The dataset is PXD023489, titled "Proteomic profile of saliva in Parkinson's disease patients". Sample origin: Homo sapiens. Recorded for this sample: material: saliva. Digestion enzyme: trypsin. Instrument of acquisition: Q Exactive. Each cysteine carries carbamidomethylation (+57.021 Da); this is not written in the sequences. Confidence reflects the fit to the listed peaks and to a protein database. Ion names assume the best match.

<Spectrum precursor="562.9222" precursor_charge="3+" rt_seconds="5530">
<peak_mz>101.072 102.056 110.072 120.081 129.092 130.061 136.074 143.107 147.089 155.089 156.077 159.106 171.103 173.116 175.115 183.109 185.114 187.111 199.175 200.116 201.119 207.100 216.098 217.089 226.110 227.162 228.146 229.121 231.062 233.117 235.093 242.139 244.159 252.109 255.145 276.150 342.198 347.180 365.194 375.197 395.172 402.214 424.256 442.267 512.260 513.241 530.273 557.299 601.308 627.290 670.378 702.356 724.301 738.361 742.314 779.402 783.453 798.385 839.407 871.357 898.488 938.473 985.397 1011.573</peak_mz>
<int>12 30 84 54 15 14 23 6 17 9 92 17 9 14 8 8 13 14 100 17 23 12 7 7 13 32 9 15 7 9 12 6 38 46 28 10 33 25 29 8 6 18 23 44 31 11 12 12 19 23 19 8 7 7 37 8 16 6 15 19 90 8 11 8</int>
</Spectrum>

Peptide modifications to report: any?
No, none.

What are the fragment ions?
immonium Q 101.07
immonium E 102.06
immonium H 110.07
immonium F 120.08
y1 156.08
internal NT 216.10
internal DD 231.06
b2 252.11
y2 255.15
b3-H2O 347.18
b3 365.19
y3 402.21
b4 512.26
y4-NH3 513.24
y4 530.27
y5 601.31
b5 627.29
y6 702.36
b6-H2O 724.30
b6 742.31
y7-H2O 798.39
b7 871.36
b8 985.40

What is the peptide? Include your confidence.
HNLFDDENTAQFVH
ID confidence: 0.99

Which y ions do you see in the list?
y1, y2, y3, y4, y5 and y6.

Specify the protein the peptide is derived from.
Kallikrein-1 (KLK1, P06870), residues 78 to 91.